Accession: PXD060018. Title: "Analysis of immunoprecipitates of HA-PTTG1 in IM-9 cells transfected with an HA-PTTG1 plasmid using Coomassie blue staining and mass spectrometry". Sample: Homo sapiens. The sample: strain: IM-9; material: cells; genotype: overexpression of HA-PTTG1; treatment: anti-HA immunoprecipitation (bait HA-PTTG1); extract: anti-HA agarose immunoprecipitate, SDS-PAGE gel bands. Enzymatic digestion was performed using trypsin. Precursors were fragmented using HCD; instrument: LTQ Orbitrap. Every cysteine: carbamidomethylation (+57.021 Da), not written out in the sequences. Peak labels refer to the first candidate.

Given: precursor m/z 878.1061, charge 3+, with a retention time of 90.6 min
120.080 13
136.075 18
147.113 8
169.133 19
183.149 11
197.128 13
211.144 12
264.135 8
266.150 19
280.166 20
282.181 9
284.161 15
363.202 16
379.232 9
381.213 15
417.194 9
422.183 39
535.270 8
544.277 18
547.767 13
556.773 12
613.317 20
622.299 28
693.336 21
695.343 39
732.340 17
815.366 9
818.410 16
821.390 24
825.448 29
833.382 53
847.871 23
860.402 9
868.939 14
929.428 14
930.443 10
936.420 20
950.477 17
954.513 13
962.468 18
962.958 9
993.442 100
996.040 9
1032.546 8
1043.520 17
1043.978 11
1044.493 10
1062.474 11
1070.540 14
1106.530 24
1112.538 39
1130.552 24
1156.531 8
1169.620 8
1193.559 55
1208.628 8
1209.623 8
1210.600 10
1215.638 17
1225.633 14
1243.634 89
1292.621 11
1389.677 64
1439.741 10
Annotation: 422.183 is y3; 535.270 is y4; 622.299 is y5; 693.336 is y6; 821.390 is y7; 936.420 is y8; 993.442 is y9; 1106.530 is y10; 1193.559 is y11; 1292.621 is y12; 1389.677 is y13; 695.343 is y13++; 833.382 is b7; 1043.520 is b9; 1130.552 is b10; 1243.634 is b11; 1439.741 is b13; 815.366 is b7-H2O; 1112.538 is b10-H2O; 1225.633 is b11-H2O; 1215.638 is a11; 169.133 is internal PV-CO; 183.149 is internal PL-CO; 197.128 is internal PV; 211.144 is internal PL; 266.150 is internal PVS-H2O; 284.161 is internal PVS
Peptide candidates:
* [Acetyl]-DVVM[Oxidation]TQTPLSLPVSLGDQASISCR | secure
Modified residues: acetylation on the N-terminus and oxidation on M4 | Calculated monoisotopic mass: 2631.2884 Da | Intensity explained: 62% | Measured neutral mass: 2631.296 Da